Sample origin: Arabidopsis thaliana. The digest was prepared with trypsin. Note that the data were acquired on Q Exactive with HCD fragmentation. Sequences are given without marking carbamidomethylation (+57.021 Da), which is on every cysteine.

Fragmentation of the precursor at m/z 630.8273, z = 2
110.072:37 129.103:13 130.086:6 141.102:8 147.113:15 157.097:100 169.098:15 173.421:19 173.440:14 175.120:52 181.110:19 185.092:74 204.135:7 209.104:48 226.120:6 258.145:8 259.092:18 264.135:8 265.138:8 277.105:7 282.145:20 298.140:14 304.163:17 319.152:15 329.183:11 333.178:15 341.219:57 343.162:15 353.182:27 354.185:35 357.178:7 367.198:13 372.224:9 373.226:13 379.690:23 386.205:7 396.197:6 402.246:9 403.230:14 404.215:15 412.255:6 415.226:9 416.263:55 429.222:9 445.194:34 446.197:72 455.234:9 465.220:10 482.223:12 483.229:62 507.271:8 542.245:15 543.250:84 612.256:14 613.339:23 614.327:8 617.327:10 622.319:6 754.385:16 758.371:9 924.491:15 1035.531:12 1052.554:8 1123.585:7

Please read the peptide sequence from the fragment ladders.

Since the precursor at m/z 630.8273 has charge 2+, its neutral mass is 1259.640 Da.

y ions: C-terminus first, starting mass water plus a proton (19.018):
y1 147.113: +128.095 = K
y(n) 333.178: +186.065 = a gap that may be W, or A + D, or E + G (this step gives no order)
y(n) 404.215: +71.037 = A
y(n) 617.327: +213.112 = a gap that may be G + R, or N + V (this step gives no order)
y(n) 754.385: +137.058 = H
y(n) 924.491: +170.106 = a gap that may be A + V, or G + L/I (this step gives no order)
y(n) 1052.554: +128.063 = Q
y(n) 1123.585: +71.031 = A
MH+ minus the last y ion: 137.06 = H

b ladder as read from the N-terminus, with a proton (1.007) as the base:
b2 209.104: +208.097 = a gap that may be A + H (this step gives no order)
b(n) 507.271: +298.167 = an unread stretch
b(n) 758.371: +251.100 = a gap that may be H + N (this step gives no order)

The complement of y 617.327 lies 114.04 from b 758.371: N
The complement of y 404.215 lies 99.07 from b 758.371: V

These singly charged ions give only part of the sequence: HAQ<170.106>HNVA<186.065>K.

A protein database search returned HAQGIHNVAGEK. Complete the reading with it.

GI accounts for the 170.106 gap (calc. 170.106).
GE accounts for the 186.065 gap (calc. 186.064).
Calculated mass 1259.637 Da; observed 1259.640 Da.

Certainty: 99%
Fragment assignments:
110.072	imm(H)
129.103	y1-H2O
130.086	y1-NH3
147.113	y1
181.110	a2
209.104	b2
258.145	y2-H2O
319.152	b3-H2O
333.178	y3
357.178	internal-VAGE
379.690	b7++
386.205	y4-H2O
404.215	y4
429.222	b8++
507.271	b5
617.327	y6
622.319	p-NH3++
754.385	y7
758.371	b7
924.491	y9
1035.531	y10-NH3
1052.554	y10
1123.585	y11